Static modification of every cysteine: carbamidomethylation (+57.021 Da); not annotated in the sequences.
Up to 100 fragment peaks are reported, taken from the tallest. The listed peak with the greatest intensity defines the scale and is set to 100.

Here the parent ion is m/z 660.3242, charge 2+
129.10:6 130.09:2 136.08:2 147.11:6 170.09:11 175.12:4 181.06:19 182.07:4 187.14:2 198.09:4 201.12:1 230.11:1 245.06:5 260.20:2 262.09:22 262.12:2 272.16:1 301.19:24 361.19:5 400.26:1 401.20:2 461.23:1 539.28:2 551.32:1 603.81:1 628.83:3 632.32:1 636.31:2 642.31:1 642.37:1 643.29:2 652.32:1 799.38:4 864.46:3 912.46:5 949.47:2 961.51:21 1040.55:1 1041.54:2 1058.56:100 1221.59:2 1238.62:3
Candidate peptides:
1. NM(ox)PPANQQYIK: 0.99
Mods: oxidation on M2
Formula: C57H90N16O18S
Calculated mass: 1318.6340 Da
Explained intensity: 63%
Cleavages seen: 6 of 10
Peaks accounted for: 1058.56 y9, 262.09 b2, 961.51 y8, 129.10 y1-H2O, 147.11 y1, 245.06 b2-NH3, 198.09 b2-CH4SO, 864.46 y7, 260.20 y2, 636.31 internal-PPANQQ, 130.09 y1-NH3, 1041.54 y9-NH3, 136.08 imm. Y, 551.32 y4

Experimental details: The specimen is from Nicotiana benthamiana. The sample: material: leaf nuclear fractions and isolated Cajal bodies; extract: fluorescence-activated sorted nuclei and particles, crosslink reversed; method: label-free, Orbitrap Exploris 480, top20 HCD; pooled peak list. Cleavage enzyme: trypsin. These are deconvoluted peaks, so an ion of higher charge, the precursor included, can appear at its 1+ m/z.